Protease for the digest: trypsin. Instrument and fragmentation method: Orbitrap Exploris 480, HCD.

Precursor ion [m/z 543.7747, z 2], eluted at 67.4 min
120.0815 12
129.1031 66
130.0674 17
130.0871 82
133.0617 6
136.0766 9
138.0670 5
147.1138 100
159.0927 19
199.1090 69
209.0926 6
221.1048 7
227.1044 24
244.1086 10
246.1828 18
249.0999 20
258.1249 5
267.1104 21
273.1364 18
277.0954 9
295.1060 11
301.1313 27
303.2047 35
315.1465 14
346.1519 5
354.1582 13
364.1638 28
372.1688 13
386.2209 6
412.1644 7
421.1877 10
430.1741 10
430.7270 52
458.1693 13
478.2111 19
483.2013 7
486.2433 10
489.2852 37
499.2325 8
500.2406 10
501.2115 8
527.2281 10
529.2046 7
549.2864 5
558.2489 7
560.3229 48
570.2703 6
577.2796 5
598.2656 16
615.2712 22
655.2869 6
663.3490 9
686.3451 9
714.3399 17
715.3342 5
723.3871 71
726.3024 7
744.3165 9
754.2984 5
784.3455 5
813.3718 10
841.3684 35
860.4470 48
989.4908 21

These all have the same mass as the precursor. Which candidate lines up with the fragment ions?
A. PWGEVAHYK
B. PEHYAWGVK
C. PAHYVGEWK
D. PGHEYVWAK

B, namely PEHYAWGVK.

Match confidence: very strong, 99%
Peak assignments: 129.1031 y1-H2O | 130.0871 y1-NH3 | 136.0766 imm. Y | 147.1138 y1 | 159.0927 imm. W | 199.1090 a2 | 209.0926 b2-H2O | 227.1044 b2 | 244.1086 int(WG) | 246.1828 y2 | 249.0999 int(EH-H2O) | 258.1249 int(AW) | 267.1104 int(EH) | 273.1364 int(HY-CO) | 301.1313 int(HY) | 303.2047 y3 | 315.1465 int(AWG) | 346.1519 b3-H2O | 364.1638 b3 | 372.1688 int(HYA) | 412.1644 int(EHY-H2O) | 421.1877 b7²⁺ | 430.1741 int(EHY) | 430.7270 y7²⁺ | 478.2111 int(YAWG) | 486.2433 y8-H2O²⁺ | 489.2852 y4 | 499.2325 a4 | 501.2115 int(EHYA) | 527.2281 b4 | 558.2489 int(HYAW) | 560.3229 y5 | 570.2703 a5 | 598.2656 b5 | 723.3871 y6 | 784.3455 b6 | 813.3718 a7 | 841.3684 b7 | 860.4470 y7 | 989.4908 y8